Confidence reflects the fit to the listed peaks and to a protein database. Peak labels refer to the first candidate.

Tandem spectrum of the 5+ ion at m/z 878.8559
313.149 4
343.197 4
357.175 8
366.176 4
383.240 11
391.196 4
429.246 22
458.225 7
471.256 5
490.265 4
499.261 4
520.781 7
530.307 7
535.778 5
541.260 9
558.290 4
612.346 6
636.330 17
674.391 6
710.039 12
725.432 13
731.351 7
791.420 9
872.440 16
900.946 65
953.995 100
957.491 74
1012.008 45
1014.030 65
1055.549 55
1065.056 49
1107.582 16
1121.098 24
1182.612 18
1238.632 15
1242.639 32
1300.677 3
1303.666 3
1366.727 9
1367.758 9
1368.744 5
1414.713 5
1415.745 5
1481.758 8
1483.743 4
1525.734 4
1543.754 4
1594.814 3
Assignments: 383.240 -> y3; 530.307 -> y4; 791.420 -> y6; 1238.632 -> y10; 1366.727 -> y11; 1481.758 -> y12; 953.995 -> y16++; 636.330 -> y16+++; 1182.612 -> y20++; 1107.582 -> y28+++; 499.261 -> b4; 612.346 -> b5; 725.432 -> b6; 471.256 -> b8++; 535.778 -> b9++; 900.946 -> b15++; 957.491 -> b16++; 1014.030 -> b17++; 710.039 -> b18+++; 1121.098 -> b19++; 1242.639 -> b21++; 1055.549 -> b18-H2O++; 313.149 -> internal PTN; 343.197 -> internal TLQ; 357.175 -> internal QDI; 458.225 -> internal TLQD; 541.260 -> internal PTNLD; 731.351 -> internal PFSRQD
Rank 1: NLRDLLTDEPFSRQDIITLQDPTNLDKFNVSNFFHVK
Reliability: 99%
Chemical formula: C197H305N53O61
Theoretical neutral mass: 4389.2393 Da
Mass error: +0.9 ppm
Matched intensity: 75%
Bond coverage: 17 of 36
Protein: RING-type E3 ubiquitin-protein ligase PPIL2 (Ppil2, Q9D787)
Protein positions: 140-176
Protein's organism: Mus musculus
Precursor neutral mass: 4389.243 Da
Order taken from the database: N1-D4, T7-D8, P10-D15, Q20-D21, P22-L25, F28-S31, N32-F33, H35-K37
Probable co-eluting peptide: TAAFVLAVLSQVEPANK (2+, m/z 879.49): 391.196 -> b4; 429.246 -> y4; 490.265 -> b5; 558.290 -> y5; 674.391 -> b7

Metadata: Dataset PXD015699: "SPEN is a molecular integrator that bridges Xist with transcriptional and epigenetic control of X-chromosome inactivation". The biological material was derived from Mus musculus. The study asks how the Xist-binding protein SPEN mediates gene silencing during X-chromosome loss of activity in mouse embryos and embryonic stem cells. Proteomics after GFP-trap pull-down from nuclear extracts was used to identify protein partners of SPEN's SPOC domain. The sample: material: nuclear extract; extract: GFP-trap immunoprecipitate. Peptides were generated by digestion with trypsin. The fragmentation method was HCD, and the measurements were made on Q Exactive HF-X.